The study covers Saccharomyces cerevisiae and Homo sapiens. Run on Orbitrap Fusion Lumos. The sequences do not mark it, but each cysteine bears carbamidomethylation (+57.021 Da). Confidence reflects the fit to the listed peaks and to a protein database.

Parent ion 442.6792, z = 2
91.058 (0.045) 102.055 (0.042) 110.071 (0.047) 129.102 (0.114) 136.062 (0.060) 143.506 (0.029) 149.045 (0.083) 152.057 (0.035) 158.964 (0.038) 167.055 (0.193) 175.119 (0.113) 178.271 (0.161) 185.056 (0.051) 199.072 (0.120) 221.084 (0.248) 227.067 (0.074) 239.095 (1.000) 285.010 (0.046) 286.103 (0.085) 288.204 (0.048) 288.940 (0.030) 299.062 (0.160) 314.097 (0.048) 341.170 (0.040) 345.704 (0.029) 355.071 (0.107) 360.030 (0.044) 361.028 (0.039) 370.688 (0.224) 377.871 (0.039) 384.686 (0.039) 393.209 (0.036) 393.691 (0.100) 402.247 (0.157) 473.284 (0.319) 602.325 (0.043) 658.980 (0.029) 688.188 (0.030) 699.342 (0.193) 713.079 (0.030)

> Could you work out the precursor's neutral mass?
A neutral mass of 883.344 Da follows from (m/z − 1.00728) × 2.

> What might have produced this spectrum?
S(+79.97)DEIGQR
Est. probability: 0.99

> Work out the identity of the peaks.
102.055: Imm-E
175.119: y1
185.056: b2-H3PO4
314.097: b3-H3PO4
393.691: precursor-H3PO4++
473.284: y4
602.325: y5
699.342: y6-H2O

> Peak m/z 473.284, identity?
The peak at m/z 473.284 belongs to y4, i.e. the last 4 residues (IGQR), charge 1+.